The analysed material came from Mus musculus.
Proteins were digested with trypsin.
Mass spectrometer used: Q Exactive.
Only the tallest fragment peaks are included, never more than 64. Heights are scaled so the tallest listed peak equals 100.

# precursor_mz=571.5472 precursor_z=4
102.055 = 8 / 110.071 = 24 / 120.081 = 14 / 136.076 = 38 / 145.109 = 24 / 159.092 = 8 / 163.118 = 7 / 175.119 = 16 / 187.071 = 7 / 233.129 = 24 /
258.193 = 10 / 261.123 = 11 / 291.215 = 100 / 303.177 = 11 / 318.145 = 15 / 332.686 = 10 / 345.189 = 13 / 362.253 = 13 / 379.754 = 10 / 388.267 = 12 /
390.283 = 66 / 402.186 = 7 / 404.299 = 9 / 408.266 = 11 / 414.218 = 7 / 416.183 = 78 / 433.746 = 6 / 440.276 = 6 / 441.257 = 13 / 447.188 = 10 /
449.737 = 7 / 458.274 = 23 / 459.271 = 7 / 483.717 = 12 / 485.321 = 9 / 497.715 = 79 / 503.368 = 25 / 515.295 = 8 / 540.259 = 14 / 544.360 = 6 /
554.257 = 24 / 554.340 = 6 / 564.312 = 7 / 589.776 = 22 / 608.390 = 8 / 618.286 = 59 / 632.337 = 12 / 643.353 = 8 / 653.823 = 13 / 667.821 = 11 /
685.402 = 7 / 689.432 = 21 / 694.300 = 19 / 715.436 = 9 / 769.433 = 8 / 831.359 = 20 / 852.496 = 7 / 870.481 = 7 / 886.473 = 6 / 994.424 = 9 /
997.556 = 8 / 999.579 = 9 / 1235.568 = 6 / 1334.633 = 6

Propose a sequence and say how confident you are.
(+144.10)-C(+57.02)YPEHYIAGVPYGELVK(+144.10) 0.99

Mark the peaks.
imm(E) 102.055; imm(H) 110.071; imm(Y) 136.076; tag ion 145.109; internal-GE 187.071; internal-YP-CO 233.129; internal-YP 261.123; y(1) 291.215; internal-PYG 318.145; y(2) 390.283; b(5)++ 416.183; internal-PYGE 447.188; b(6)++ 497.715; y(3) 503.368; b(7)++ 554.257; b(8)++ 589.776; b(9)++ 618.286; b(10)++ 667.821; y(5) 689.432; b(4) 694.300; b(5) 831.359; y(6) 852.496; b(6) 994.424; b(9) 1235.568; b(10) 1334.633

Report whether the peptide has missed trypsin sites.
No, none.